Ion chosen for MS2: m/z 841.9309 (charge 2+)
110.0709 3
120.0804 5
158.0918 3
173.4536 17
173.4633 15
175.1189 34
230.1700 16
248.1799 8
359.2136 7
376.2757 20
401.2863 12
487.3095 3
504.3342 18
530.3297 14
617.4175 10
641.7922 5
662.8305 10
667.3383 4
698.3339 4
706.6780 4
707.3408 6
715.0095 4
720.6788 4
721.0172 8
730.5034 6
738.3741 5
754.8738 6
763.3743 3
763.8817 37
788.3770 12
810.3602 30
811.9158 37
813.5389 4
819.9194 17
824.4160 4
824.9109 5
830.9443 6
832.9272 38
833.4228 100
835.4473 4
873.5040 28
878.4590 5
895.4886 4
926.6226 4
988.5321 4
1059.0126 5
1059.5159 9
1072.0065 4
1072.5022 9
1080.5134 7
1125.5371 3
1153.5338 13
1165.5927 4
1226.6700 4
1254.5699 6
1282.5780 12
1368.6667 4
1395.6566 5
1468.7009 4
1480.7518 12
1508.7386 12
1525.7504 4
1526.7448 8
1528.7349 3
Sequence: no peptide assigned

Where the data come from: The sample analysed here came from Homo sapiens. Proteins were digested with trypsin. Fragmentation by HCD; spectra measured on Orbitrap Fusion.